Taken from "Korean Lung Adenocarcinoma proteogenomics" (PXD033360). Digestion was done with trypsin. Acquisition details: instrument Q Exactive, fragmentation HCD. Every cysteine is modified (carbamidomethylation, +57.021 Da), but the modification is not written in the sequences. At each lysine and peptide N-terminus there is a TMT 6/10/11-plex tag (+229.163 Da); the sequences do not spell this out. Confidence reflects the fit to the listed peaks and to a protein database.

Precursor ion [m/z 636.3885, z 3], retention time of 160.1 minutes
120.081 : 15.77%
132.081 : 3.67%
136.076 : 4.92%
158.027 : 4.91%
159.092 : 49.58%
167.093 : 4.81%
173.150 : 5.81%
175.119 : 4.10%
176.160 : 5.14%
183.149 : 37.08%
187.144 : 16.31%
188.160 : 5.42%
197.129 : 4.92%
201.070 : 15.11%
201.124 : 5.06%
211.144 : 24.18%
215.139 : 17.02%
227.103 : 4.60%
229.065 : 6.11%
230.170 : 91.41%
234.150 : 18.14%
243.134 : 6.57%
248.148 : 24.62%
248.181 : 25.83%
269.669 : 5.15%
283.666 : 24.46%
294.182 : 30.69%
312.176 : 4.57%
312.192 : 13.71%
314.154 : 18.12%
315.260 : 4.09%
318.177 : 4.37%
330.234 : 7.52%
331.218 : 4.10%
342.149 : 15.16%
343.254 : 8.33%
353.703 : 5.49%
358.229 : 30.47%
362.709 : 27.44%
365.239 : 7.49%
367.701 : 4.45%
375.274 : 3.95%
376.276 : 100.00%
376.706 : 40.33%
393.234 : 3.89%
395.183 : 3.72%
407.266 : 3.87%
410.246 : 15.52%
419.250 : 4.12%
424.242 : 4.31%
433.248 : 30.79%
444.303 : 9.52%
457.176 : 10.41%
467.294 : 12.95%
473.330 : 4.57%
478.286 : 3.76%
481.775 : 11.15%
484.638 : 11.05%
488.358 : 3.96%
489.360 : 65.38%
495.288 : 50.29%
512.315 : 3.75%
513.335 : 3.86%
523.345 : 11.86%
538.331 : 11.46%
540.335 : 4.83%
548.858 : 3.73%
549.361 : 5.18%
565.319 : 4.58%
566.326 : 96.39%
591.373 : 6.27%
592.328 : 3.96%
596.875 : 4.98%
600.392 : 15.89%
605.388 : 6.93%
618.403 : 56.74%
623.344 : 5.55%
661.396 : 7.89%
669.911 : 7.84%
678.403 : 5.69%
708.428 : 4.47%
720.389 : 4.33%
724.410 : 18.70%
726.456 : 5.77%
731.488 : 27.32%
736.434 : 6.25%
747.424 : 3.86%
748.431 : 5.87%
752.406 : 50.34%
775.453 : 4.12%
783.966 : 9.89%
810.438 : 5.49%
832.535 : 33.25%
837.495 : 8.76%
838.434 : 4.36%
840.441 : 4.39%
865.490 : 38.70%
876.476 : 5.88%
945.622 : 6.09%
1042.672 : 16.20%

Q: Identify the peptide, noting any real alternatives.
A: QHAWLPLTIEIK (0.99)

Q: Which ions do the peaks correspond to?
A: 376.276 y1, 566.326 b3, 230.170 tag ion, 489.360 y2, 618.403 y3, 752.406 b4, 495.288 b2, 159.092 immonium W, 376.706 b4^2, 865.490 b5, 183.149 internal-LP-28, 832.535 y5, 433.248 b5^2, 294.182 internal-PLT-18, 358.229 b1, 731.488 y4, 248.148 b2^2, 283.666 b3^2, 211.144 internal-LP, 724.410 a4, 215.139 internal-LT, 187.144 internal-LT-28, 1042.672 y7, 600.392 y3-18, 312.192 internal-PLT, 467.294 a2, 538.331 a3, 481.775 b6^2, 837.495 a5, 330.234 a1, 243.134 internal-IE, 945.622 y6, 197.129 internal-LT-18, 367.701 b4-18^2, 424.242 b5-18^2, 395.183 internal-HAW

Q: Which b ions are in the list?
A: b1, b2, b3, b4, b5 and b6.

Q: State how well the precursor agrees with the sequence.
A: The error is -0.5 ppm relative to the theoretical m/z of 636.3888.